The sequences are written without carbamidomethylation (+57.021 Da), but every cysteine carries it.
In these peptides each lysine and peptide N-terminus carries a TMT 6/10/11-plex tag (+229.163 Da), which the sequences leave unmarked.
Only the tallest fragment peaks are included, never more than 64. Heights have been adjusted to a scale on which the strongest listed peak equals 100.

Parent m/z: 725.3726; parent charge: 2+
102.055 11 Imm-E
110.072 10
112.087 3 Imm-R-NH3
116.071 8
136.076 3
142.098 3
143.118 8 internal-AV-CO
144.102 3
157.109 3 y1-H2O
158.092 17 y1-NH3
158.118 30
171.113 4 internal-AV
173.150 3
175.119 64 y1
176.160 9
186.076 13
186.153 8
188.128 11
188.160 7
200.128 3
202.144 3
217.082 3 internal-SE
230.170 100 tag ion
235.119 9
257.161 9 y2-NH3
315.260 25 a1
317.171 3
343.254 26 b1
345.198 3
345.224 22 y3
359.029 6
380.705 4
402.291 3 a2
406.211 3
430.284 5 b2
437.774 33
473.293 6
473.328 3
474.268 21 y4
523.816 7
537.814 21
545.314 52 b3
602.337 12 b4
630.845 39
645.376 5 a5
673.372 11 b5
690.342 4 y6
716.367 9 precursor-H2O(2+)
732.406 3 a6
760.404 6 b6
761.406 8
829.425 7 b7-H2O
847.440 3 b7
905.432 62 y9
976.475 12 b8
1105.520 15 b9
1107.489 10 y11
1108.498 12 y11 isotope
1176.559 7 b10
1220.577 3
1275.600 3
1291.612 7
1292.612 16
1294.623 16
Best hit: LSDGASSEEAVR
Conf.: 0.99
Theoretical neutral mass: 1448.7310 Da
Precursor error: -0.2 ppm
Backbone bonds with an ion: 11 of 11
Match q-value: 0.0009
Precursor neutral mass: 1448.731 Da
Residues the ladder does not order: none

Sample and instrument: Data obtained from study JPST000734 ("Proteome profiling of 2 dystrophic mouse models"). The sample was prepared from Mus musculus. Experimental condition: strain: C57BL/6 background; material: tibialis anterior muscle; health: mixed: healthy and Duchenne muscular dystrophy models; time: 80 weeks of age; multiplexed genotypes: wild type, mdx, mdx52 (3 mice each); fraction: IEF fraction 22. Protein cleavage by trypsin. Peptides were fragmented with HCD and the spectra were recorded on Q Exactive.